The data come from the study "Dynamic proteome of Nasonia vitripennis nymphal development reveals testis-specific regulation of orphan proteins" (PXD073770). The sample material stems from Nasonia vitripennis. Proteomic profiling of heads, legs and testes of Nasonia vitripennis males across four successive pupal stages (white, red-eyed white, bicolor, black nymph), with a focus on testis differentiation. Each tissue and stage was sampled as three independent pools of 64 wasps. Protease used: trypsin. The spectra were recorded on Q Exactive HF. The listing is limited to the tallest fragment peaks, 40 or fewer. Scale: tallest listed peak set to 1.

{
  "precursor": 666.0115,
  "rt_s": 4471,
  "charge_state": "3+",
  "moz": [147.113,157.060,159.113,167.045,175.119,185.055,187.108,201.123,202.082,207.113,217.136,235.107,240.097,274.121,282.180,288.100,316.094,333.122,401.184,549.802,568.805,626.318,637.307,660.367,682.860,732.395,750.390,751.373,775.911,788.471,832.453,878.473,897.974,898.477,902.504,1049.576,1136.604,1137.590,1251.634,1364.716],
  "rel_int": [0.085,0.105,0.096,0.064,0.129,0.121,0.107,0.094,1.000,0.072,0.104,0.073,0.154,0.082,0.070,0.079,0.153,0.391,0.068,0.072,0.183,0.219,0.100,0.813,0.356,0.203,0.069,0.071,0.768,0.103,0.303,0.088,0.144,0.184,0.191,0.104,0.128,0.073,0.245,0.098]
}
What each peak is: y1 (175.119); y6 (660.367); y8 (902.504); y9 (1049.576); y10 (1136.604); y10²⁺ (568.805); y11 (1251.634); y11²⁺ (626.318); y12 (1364.716); y12²⁺ (682.860); y13²⁺ (732.395); y14²⁺ (775.911); y15²⁺ (832.453); y16²⁺ (897.974); b2 (202.082); b3 (333.122); b2-NH3 (185.055); b3-NH3 (316.094); int(SV-CO) (159.113); int(SV) (187.108); int(LS) (201.123); int(SF-CO) (207.113); int(SF) (235.107); y16²⁺ M+1 (898.477)
Top candidate: SNMLSVIDSFNKPSTSLR
Confidence in the match: high
Lower-ranked matches: none found
Formula: C85H142N24O29S; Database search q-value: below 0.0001; Precursor neutral mass: 1995.013 Da; Stretches of unproven order: S1-N2, N11-K12, P13-L17